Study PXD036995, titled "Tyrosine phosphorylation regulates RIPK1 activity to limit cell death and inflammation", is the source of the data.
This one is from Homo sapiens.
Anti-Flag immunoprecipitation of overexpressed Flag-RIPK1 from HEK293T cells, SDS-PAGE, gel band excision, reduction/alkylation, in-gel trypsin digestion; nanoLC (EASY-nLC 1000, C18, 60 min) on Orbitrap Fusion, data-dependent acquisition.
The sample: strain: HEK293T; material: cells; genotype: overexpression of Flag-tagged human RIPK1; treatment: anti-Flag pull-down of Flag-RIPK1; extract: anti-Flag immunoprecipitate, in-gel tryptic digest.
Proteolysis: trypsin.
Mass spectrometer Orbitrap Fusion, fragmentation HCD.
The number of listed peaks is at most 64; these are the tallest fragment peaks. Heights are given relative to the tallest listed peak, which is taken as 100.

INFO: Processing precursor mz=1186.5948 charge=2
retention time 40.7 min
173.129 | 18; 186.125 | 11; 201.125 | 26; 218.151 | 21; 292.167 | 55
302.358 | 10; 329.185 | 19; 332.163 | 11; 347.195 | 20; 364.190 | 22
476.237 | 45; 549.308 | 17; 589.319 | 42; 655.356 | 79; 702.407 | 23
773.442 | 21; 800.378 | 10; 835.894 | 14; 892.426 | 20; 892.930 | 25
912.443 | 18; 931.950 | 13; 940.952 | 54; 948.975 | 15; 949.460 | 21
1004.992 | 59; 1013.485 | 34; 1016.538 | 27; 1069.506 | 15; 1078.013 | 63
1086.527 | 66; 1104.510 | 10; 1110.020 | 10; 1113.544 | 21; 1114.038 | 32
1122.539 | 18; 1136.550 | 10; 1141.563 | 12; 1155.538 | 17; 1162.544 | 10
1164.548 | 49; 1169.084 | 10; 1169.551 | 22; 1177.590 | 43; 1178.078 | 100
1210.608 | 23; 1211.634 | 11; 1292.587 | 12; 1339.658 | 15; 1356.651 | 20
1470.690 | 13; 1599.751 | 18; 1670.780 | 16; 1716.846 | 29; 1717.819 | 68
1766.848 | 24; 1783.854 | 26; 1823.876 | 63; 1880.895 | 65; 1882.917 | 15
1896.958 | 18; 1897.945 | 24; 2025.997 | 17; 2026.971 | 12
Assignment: TVYKGPNC(cam)IEH(cam)NEALLEEAK, 90%
PTMs: carbamidomethylation on C8 and carbamidomethylation on H11; Theoretical neutral mass: 2371.1478 Da; Backbone bonds with an ion: 15 of 19; Source protein: Receptor-interacting serine/threonine-protein kinase 1 (RIPK1, Q13546); Location: 46-65; Order not fixed by the main ion series: T1-V2, P6-I9
Explained peaks: y2 (218.151), y3 (347.195), y4 (476.237), y5 (589.319), y6 (702.407), y7 (773.442), y9 (1016.538), y10 (1210.608), y11 (1339.658), y15 (1823.876), y15++ (912.443), y16 (1880.895), y16++ (940.952), y17++ (1004.992), y18++ (1086.527), b2 (201.125), b3 (364.190), b5 (549.308), b10 (1162.544), b11 (1356.651), b12 (1470.690), b13 (1599.751), b13++ (800.378), b14 (1670.780), b14++ (835.894), b15 (1783.854), b15++ (892.426), b16 (1896.958), b16++ (948.975), b17 (2025.997), b17++ (1013.485), b18++ (1078.013), b19++ (1113.544), y3-H2O (329.185), y16-H2O++ (931.950), b15-NH3 (1766.848), b18-NH3++ (1069.506), b19-H2O++ (1104.510), a2 (173.129), prec-H2O++ (1177.590), prec-NH3++ (1178.078), internal-KG (186.125), internal-YK (292.167), b15++ isotope (892.930), b19++ isotope (1114.038), b16 isotope (1897.945)